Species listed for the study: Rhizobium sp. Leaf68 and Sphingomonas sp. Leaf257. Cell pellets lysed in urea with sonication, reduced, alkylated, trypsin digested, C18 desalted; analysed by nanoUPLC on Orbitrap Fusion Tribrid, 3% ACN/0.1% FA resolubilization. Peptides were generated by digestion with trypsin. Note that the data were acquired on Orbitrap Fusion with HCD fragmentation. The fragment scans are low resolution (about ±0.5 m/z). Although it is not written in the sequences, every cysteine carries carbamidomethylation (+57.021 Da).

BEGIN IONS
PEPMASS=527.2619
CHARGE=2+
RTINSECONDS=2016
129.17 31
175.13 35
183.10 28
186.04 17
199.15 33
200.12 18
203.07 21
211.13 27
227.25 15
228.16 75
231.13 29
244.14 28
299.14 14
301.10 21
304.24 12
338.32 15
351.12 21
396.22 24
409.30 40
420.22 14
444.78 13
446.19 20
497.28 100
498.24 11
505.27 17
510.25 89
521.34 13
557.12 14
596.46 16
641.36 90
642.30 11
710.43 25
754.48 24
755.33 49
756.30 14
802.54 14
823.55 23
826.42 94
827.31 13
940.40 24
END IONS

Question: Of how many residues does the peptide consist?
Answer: It has 9 residues.

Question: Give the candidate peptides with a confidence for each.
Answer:
#1 LNANMTAYR (99%)

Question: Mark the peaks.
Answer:
| m/z | ion |
|---|---|
| 175.13 | y1 |
| 211.13 | b2-NH3 |
| 228.16 | b2 |
| 299.14 | b3 |
| 338.32 | y2 |
| 396.22 | b4-NH3 |
| 409.30 | y3 |
| 510.25 | y4 |
| 641.36 | y5 |
| 642.30 | y5 M+1 |
| 755.33 | y6 |
| 756.30 | y6 M+1 |
| 826.42 | y7 |
| 827.31 | y7 M+1 |
| 940.40 | y8 |

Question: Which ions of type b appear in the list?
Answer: b2 and b3.

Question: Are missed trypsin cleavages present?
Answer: Zero.